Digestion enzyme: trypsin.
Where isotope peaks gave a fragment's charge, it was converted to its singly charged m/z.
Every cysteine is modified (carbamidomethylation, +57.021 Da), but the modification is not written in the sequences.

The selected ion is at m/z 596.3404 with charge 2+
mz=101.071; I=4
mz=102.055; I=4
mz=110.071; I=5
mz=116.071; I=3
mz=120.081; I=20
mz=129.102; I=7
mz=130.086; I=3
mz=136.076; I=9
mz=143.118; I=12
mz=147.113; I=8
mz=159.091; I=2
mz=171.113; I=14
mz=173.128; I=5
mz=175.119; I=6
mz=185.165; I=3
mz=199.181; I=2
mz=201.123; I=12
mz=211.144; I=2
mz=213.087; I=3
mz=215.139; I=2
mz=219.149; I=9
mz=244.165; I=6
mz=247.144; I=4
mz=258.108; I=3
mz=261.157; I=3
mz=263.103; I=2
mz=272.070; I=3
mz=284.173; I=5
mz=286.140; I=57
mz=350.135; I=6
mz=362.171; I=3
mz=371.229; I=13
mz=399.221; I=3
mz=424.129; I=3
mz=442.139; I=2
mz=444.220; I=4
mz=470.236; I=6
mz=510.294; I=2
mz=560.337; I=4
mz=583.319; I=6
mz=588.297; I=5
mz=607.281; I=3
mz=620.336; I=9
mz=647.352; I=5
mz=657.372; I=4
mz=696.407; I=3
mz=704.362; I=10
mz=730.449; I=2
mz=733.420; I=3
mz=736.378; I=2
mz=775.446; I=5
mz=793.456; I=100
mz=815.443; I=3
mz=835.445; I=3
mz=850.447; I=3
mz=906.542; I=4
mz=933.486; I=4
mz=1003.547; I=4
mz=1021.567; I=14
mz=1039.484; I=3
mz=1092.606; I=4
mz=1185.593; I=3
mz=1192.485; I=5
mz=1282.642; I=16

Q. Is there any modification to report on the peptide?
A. Negative.

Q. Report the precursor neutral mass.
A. The neutral mass is 1190.666 Da, from (m/z − 1.00728) × 2.

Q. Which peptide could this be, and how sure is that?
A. VADIPLLGEHK
Conf.: 0.99

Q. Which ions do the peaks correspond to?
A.
147.113,y1
284.173,y2
470.236,y4
583.319,y5
696.407,y6
793.456,y7
906.542,y8
1021.567,y9
1092.606,y10
171.113,b2
286.140,b3
399.221,b4
129.102,y1-H2O
130.086,y1-NH3
775.446,y7-H2O
1003.547,y9-H2O
143.118,a2
371.229,a4
211.144,internal IP
510.294,internal PLLGE
647.352,internal PLLGEH
102.055,Imm-E
110.071,Imm-H

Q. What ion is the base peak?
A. m/z 793.456 is y7: the last 7 residues (PLLGEHK), charge 1+.

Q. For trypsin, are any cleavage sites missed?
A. Missed cleavages: none.

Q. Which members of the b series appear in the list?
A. b2, b3 and b4.